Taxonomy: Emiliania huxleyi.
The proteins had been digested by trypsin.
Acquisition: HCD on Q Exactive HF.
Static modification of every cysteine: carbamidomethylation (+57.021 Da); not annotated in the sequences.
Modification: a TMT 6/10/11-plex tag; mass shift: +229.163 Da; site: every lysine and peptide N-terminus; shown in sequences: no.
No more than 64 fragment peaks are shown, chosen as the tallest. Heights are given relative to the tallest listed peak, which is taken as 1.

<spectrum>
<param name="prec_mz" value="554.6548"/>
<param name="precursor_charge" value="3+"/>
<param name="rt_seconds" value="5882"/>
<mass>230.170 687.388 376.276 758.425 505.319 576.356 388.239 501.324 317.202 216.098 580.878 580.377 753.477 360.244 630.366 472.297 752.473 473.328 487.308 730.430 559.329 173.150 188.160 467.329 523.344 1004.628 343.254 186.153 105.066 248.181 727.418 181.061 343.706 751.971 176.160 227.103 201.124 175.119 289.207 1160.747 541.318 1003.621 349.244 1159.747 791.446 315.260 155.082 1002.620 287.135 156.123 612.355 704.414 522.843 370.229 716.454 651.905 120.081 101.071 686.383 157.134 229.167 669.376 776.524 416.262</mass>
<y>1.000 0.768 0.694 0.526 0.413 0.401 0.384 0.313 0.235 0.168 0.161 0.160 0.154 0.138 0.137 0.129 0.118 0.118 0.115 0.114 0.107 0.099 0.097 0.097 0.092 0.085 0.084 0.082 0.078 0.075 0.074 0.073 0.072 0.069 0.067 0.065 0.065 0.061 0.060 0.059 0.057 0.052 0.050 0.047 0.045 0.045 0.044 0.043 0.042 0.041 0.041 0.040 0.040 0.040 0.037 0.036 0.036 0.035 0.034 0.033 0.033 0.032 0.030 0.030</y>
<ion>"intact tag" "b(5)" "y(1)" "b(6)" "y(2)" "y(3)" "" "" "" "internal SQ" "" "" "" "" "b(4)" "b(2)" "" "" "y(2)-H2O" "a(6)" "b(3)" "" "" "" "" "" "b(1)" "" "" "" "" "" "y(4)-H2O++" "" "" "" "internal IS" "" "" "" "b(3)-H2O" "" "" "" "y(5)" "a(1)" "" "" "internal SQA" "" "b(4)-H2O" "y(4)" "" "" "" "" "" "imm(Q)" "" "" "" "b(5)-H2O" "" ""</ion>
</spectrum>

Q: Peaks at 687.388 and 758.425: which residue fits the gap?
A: They sit 71.037 apart, and that matches alanine (A) (residue mass 71.037).

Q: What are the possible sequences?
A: LESAGAISQAEK, 0.99

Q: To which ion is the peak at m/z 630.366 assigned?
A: The peak at m/z 630.366 belongs to b(4), i.e. the first 4 residues (LESA), charge 1+.